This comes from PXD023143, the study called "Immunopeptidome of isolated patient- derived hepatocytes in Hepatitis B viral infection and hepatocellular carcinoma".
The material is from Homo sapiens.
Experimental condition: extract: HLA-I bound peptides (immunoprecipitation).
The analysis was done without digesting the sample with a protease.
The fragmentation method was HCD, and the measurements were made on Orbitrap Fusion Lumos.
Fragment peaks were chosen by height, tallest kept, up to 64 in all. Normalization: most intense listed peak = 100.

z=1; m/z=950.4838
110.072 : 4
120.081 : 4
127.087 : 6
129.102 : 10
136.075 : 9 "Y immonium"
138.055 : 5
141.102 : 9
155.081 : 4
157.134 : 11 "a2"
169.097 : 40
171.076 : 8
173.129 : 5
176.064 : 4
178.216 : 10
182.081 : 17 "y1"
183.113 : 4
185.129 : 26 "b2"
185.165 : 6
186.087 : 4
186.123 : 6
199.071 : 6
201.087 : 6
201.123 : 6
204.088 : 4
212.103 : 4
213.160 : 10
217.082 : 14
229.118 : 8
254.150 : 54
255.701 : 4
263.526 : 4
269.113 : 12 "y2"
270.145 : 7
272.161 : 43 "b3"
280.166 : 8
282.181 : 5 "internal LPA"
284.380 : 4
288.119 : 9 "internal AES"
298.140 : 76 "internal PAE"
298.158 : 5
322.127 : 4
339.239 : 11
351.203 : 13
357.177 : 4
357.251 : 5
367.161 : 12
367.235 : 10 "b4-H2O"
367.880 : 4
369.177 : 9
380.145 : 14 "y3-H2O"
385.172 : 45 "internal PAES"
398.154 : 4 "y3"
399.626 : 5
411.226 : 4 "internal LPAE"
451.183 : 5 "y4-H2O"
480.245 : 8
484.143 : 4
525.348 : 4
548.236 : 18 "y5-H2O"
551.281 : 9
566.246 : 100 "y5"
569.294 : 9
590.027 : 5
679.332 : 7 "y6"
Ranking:
1) ALSLPAESY (99%)
Modified residues: none; Chemical formula: C43H67N9O15; Calculated mass: 949.4757 Da; Precursor mass error: +0.9 ppm; Explained intensity: 52%; Backbone bonds with an ion: 6 of 8; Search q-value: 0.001; Protein: Protein PBDC1 (PBDC1, Q9BVG4); Location: 21-29; Neutral mass: 949.477 Da